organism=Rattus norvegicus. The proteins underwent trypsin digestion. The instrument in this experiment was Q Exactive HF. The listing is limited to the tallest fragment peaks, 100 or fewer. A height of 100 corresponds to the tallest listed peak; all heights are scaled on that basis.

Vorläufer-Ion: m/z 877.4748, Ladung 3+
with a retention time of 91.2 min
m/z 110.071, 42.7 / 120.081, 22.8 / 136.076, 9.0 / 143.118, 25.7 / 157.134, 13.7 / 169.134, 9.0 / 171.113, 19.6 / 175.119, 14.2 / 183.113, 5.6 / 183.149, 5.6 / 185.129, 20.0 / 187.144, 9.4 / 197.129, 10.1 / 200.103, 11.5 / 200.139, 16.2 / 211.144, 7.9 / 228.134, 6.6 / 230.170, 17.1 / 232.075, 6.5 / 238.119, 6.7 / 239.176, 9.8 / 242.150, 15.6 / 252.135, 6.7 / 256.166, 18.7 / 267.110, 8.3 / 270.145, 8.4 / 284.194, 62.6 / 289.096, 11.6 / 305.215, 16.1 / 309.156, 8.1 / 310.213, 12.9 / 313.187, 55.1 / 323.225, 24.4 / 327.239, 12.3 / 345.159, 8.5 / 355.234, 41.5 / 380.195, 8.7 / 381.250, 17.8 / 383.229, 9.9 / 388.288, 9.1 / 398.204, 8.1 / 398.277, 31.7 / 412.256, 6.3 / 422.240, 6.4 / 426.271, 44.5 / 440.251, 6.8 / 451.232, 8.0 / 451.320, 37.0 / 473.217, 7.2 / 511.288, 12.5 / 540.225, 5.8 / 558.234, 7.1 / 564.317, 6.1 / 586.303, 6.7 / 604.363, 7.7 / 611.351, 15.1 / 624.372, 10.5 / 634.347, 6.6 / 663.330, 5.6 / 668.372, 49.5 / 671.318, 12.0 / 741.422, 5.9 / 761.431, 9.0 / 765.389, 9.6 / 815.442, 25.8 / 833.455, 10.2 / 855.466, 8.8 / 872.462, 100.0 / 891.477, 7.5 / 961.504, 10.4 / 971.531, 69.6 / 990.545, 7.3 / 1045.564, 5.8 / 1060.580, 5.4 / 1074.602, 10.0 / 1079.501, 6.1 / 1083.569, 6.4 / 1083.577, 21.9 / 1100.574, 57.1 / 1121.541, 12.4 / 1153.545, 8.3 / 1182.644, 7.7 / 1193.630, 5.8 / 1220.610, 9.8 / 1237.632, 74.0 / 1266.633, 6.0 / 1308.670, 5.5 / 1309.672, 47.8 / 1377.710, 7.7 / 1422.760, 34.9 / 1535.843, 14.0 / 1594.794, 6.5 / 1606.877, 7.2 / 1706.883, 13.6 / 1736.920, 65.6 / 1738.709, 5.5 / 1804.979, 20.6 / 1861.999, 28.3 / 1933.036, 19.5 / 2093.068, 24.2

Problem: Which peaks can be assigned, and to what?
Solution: 110.071 imm(H), 120.081 imm(F), 143.118 a2, 157.134 int IA-28, 171.113 b2, 185.129 int IA, 232.075 int C(cam)A, 252.135 int PTA-18, 256.166 int IAA, 267.110 int HE, 270.145 int PTA, 284.194 b3, 289.096 int C(cam)AG, 305.215 tag ion, 327.239 a4, 345.159 int AIC(cam), 355.234 b4, 383.229 int PTAL, 398.277 a5, 426.271 b5, 451.232 int LAHE, 451.320 y1, 611.351 y2, 668.372 y3, 815.442 y4, 872.462 y5, 971.531 y6, 1100.574 y7, 1220.610 y8-17, 1237.632 y8, 1308.670 y9

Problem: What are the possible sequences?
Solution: GLIAAIC(cam)AGPTALLAHEVGFGC(cam)K(tmtpro)
Posterior probability: 99%

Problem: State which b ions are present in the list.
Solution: b2, b3, b4 and b5.

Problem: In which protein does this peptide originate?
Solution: Parkinson disease protein 7 homolog (Park7, O88767), residues 100 to 122.

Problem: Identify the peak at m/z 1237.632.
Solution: Identity of m/z 1237.632: y8 - the last 8 residues (HEVGFGCK), charge 1+.

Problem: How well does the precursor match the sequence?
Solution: We calculate m/z 877.4754, so the error is -0.7 ppm.